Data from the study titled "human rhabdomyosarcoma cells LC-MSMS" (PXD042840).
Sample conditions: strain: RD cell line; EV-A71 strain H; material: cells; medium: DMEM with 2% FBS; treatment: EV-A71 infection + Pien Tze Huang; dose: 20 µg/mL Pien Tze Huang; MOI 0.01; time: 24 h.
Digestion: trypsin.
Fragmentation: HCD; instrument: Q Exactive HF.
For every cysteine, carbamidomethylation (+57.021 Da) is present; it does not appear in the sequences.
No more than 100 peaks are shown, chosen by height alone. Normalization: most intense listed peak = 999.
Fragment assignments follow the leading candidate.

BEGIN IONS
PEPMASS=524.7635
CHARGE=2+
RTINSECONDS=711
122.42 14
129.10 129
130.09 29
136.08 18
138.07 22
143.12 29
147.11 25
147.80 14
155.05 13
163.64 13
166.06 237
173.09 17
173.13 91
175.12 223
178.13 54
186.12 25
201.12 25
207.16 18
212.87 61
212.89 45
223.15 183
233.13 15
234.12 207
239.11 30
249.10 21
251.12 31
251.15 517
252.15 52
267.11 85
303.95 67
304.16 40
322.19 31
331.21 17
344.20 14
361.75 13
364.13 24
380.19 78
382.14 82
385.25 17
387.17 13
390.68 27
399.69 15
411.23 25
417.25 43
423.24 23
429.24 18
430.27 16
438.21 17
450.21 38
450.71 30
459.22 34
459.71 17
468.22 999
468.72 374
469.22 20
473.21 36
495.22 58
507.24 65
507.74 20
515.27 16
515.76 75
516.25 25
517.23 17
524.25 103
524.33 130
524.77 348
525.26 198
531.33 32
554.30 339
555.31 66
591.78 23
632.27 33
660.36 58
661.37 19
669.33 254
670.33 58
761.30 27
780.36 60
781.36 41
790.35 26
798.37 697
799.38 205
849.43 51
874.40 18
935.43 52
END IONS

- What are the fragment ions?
  175.12 = y1; 304.16 = y2; 417.25 = y3; 554.30 = y4; 669.33 = y5; 798.37 = y6; 399.69 = y6²⁺; 935.43 = y7; 468.22 = y7²⁺; 251.15 = b2; 380.19 = b3; 495.22 = b4; 632.27 = b5; 874.40 = b7; 780.36 = y6-H2O; 390.68 = y6-H2O²⁺; 459.22 = y7-H2O²⁺; 459.71 = y7-NH3²⁺; 223.15 = a2; 515.76 = precursor-H2O²⁺; 524.77 = precursor²⁺; 239.11 = int(HE-CO); 249.10 = int(HE-H2O); 267.11 = int(HE); 364.13 = int(HED-H2O); 382.14 = int(HED); 252.15 = b2 iso1; 468.72 = y7²⁺ iso1; 469.22 = y7²⁺ iso2; 555.31 = y4 iso1; 670.33 = y5 iso1; 781.36 = y6-H2O iso1; 799.38 = y6 iso1

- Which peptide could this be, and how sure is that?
  1. LHEDHLER (confidence 99%)

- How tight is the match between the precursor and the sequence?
  Taking 524.7622 as the calculated m/z, the error equals +2.6 ppm.